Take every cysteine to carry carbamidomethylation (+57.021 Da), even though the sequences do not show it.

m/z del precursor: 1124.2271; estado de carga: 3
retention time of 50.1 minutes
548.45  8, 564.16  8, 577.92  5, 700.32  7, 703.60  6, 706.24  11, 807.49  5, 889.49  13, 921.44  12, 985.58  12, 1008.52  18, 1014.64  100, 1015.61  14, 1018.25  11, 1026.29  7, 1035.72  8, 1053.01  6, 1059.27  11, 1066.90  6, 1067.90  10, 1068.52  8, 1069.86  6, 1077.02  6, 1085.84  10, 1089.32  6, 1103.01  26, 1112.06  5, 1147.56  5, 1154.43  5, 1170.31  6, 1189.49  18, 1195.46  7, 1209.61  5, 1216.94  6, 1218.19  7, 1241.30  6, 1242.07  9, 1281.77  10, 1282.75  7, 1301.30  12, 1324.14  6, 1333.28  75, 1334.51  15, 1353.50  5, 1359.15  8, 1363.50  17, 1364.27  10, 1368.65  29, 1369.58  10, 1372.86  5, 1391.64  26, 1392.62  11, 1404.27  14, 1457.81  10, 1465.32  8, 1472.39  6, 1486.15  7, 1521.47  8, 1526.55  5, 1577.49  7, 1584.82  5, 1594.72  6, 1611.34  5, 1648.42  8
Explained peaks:
y11 1059.27
y13 1301.30
y15 1577.49
y25^2+ 1333.28
y26^2+ 1368.65
y27^2+ 1404.27
y29^3+ 1014.64
y31^3+ 1085.84
b5 564.16
b7 706.24
b15 1594.72
b19^2+ 1035.72
b23^2+ 1242.07
b26^2+ 1391.64
b29^2+ 1526.55
b29^3+ 1018.25
y12-H2O 1154.43
y25-H2O^2+ 1324.14
b19-H2O^2+ 1026.29
b21-H2O^2+ 1147.56
Top hit: DVDPHAAPGYIETVEKAM[+15.9949]EEIGLGEIATVSGR
Estimated confidence: 90%
Elemental formula: C145H232N38O52S
Mass error: +5.8 ppm
Cleavages seen: 12 of 31
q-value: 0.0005
Protein match: 2,3-bisphosphoglycerate-independent phosphoglycerate mutase (gpmI, A0A2T5IN72)
Position in protein: 154-185
Order taken from the database: V2-D3, P4-H5, P8-E15, K16-A17, M18-E19, E20-I21, G22-L23, G24-I26, A27-V29, S30-R32

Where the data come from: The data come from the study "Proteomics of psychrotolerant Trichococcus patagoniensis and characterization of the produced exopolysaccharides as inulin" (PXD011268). Species of origin: Trichococcus patagoniensis. Experimental condition: strain: DSM 18806T; material: cells; treatment: growth at 30 °C; extract: French press lysate, in-gel tryptic digest; fraction: gel slice b. Peptides were produced with trypsin as the protease. Tandem mass spectra were obtained on LTQ Orbitrap by means of CID fragmentation. Fragment m/z values are accurate only to about 0.5.